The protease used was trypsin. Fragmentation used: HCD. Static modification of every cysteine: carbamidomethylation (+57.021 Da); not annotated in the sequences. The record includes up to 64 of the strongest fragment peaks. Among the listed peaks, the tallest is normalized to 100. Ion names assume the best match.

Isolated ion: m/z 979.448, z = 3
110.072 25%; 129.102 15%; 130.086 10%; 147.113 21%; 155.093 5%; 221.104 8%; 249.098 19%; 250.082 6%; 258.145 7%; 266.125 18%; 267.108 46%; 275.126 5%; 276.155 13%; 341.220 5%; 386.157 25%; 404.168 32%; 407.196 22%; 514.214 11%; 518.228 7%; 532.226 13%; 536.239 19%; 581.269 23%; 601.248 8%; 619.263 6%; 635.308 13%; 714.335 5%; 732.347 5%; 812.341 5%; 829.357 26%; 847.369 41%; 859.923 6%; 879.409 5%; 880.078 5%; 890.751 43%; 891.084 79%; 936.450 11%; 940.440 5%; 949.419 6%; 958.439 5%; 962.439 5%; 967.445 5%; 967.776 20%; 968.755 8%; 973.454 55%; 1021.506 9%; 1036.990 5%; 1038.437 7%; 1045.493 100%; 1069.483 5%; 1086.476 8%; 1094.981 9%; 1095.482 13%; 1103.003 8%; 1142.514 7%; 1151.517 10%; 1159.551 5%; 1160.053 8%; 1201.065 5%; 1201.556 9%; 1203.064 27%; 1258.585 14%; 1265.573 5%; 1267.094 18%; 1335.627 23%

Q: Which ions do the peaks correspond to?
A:
y1 +K 147.113
y2 +E 276.155
y3 +M 407.196
y4 +E 536.239
y5 +V 635.308
y8 +CLL 1021.506
y14²⁺ 859.923
y17²⁺ +PNC 1045.493
y18²⁺ +D 1103.003
y19²⁺ +L 1159.551
y20²⁺ +S 1203.064
y21²⁺ +Q 1267.094
y22²⁺ +H 1335.627
y22³⁺ 890.751
b2 +EH 267.108
b3 +H 404.168
b4 +Q 532.226
b5 +S 619.263
b6 +L 732.347
b7 +D 847.369
b17²⁺ 1038.437
b18²⁺ +L 1094.981
b19²⁺ +L 1151.517
b20²⁺ +V 1201.065
b21²⁺ +E 1265.573
y1-H2O 129.102
y1-NH3 130.086
y2-H2O 258.145
y4-H2O 518.228
y17-NH3²⁺ 1036.990
y21-NH3²⁺ 1258.585
b2-H2O 249.098
b3-H2O 386.157
b4-H2O 514.214
b5-H2O 601.248
b6-H2O 714.335
b7-H2O 829.357
b16-H2O²⁺ 949.419
b18-NH3²⁺ 1086.476
b19-H2O²⁺ 1142.514
p-H2O³⁺ 973.454
int(HQ) 266.125
int(HH) 275.126
H immonium 110.072
y22³⁺ M+1 891.084
b18²⁺ M+1 1095.482
y19²⁺ M+1 1160.053

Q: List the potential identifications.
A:
1) EHHQSLDPNCPRDLTDCLLVEMEK: 0.99